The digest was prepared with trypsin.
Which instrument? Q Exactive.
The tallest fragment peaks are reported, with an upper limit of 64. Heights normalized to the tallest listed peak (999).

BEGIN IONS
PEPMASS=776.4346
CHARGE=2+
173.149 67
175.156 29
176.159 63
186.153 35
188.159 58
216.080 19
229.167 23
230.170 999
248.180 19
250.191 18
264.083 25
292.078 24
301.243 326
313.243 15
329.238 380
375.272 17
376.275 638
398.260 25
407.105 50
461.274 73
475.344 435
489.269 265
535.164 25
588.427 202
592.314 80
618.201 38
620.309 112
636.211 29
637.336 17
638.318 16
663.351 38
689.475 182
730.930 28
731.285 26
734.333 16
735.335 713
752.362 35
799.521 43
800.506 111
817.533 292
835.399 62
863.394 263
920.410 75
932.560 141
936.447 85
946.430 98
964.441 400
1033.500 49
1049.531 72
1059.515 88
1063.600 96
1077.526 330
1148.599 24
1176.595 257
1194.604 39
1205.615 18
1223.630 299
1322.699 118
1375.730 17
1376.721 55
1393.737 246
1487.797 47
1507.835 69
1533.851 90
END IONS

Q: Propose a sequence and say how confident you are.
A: [TMT6plex]-VC[Carbamidomethyl]MDQTIVK[TMT6plex]
Confidence: 0.99

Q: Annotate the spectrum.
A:
mz,ion
230.170,whole tag
264.083,internal C[Carbamidomethyl]M-CO
292.078,internal C[Carbamidomethyl]M
301.243,a1
329.238,b1
376.275,y1
407.105,internal C[Carbamidomethyl]MD
461.274,a2
475.344,y2
489.269,b2
535.164,internal C[Carbamidomethyl]MDQ
588.427,y3
592.314,a3
620.309,b3
689.475,y4
735.335,b4
799.521,y5-H2O
800.506,y5-NH3
817.533,y5
835.399,a5
863.394,b5
932.560,y6
936.447,a6
946.430,b6-H2O
964.441,b6
1049.531,a7
1059.515,b7-H2O
1063.600,y7
1077.526,b7
1148.599,a8
1176.595,b8
1205.615,y8-H2O
1223.630,y8

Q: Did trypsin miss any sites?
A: It has none.

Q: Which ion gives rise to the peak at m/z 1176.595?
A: m/z: 1176.595 | Ion: b8 | Description: the first 8 residues (VCMDQTIV), charge 1+

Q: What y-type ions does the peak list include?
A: y1, y2, y3, y4, y5, y6, y7 and y8.